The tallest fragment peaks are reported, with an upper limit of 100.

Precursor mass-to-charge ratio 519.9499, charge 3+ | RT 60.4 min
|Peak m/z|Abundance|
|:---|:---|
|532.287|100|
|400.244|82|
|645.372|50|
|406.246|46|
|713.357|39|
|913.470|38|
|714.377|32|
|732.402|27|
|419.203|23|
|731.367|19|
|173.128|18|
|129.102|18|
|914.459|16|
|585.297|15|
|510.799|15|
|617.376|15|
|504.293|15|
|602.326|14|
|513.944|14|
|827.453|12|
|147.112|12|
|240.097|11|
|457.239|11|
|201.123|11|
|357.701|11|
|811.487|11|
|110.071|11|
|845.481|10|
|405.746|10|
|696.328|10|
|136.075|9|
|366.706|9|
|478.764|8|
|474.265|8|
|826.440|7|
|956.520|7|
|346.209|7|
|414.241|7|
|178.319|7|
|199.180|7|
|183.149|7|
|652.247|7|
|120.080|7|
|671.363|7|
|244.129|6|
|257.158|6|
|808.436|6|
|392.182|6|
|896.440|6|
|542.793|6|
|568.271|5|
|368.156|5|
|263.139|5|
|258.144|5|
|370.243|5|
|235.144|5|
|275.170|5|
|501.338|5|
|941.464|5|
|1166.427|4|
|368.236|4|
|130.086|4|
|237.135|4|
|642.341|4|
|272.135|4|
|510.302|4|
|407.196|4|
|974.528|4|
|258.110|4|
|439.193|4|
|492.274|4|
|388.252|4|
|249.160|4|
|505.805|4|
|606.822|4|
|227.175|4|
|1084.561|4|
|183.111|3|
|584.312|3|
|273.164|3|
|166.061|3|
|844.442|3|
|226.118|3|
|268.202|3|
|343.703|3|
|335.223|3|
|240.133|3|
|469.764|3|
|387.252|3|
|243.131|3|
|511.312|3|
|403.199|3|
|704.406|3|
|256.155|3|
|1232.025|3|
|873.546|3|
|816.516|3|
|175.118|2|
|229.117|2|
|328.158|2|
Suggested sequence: RDFLISLE(-h2o)QQAQK
ID confidence: 85%
Lower-ranked matches: none of these (15%)
Modifications: dehydration on E8
Order not shown by the fragments: R1-D2
Fragment ions:
y1: 147.11
y2: 275.17
y3: 346.21
y4: 474.27
y5: 602.33
y6: 713.36
y7: 826.44
y8: 913.47
y8++: 457.24
b2: 272.14
b3: 419.20
b4: 532.29
b5: 645.37
b6: 732.40
b6++: 366.71
b7: 845.48
b8: 956.52
b8++: 478.76
b9++: 542.79
b10++: 606.82
b11++: 642.34
y1-H2O: 129.10
y1-NH3: 130.09
y2-H2O: 257.16
y2-NH3: 258.14
y5-NH3: 585.30
y6-NH3: 696.33
y7-H2O: 808.44
y8-NH3: 896.44
b6-H2O++: 357.70
b7-H2O++: 414.24
b8-H2O++: 469.76
a4: 504.29
a5: 617.38
a6: 704.41
prec-H2O+++: 513.94
int. IS-CO: 173.13
int. IS-H2O: 183.11
int. LI-CO: 199.18
int. IS: 201.12
int. LI: 227.18
int. E(-h2o)Q: 240.10
int. E(-h2o)QQ: 368.16
int. E(-h2o)QQA: 439.19
immonium F: 120.08

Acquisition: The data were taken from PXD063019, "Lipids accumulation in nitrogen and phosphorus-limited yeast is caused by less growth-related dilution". Species listed for the study: Yarrowia lipolytica and Rhodotorula toruloides. Conditions of this sample: strain: IFO0880; material: cells; method: label-free data-dependent acquisition, Orbitrap Fusion Lumos. Protease: trypsin. The peptide ions were fragmented by HCD.